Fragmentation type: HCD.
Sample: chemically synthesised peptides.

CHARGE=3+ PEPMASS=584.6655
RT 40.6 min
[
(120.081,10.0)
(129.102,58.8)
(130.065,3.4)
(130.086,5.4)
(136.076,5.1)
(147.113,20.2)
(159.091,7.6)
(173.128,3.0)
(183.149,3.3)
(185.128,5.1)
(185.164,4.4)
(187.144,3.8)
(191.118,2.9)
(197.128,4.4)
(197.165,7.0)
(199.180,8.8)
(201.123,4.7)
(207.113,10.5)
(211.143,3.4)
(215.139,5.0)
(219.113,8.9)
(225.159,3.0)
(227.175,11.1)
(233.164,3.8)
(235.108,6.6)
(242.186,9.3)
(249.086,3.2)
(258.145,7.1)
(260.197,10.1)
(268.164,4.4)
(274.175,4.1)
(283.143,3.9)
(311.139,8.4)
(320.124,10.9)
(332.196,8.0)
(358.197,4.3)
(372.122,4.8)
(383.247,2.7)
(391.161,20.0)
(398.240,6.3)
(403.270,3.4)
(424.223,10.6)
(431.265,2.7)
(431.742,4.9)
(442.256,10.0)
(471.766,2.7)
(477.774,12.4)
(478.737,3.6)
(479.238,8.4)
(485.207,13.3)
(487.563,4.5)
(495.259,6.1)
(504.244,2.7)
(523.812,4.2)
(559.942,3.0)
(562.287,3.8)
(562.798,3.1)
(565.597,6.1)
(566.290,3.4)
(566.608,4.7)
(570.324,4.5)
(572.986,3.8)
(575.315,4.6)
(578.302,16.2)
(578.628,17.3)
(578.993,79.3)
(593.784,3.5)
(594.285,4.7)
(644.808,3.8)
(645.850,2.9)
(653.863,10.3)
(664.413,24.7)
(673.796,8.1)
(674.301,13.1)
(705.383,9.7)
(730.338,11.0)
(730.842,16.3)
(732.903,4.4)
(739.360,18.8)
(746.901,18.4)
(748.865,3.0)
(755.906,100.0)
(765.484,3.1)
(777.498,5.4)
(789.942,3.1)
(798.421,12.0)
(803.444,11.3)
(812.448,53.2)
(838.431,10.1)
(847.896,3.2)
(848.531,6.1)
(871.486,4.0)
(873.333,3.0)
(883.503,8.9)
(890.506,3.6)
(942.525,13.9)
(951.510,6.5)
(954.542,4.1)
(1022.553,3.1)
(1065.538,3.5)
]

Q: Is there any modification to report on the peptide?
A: No modification to report.

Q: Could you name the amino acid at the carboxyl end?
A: Lysine (K)

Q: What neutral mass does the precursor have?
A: Subtract 1.00728 from the m/z and multiply the result by 3: 1750.975 Da.

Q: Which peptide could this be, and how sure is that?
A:
1) KITTFDRPAYLWLK, probability 99%

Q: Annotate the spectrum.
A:
755.91  y12^2+
578.99  prec-NH3^3+
129.10  y1-H2O
812.45  y13^2+
147.11  y1
746.90  b12^2+
803.44  b13^2+
653.86  b11^2+
260.20  y2
120.08  immonium F
705.38  y11^2+
242.19  b2
159.09  immonium W
130.09  y1-NH3
136.08  immonium Y
431.74  b7^2+
523.81  y8^2+
890.51  y7
225.16  b2-NH3
645.85  y10-H2O^2+

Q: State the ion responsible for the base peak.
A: Peak m/z 755.906 -> y12^2+: the last 12 residues (TTFDRPAYLWLK), charge 2+.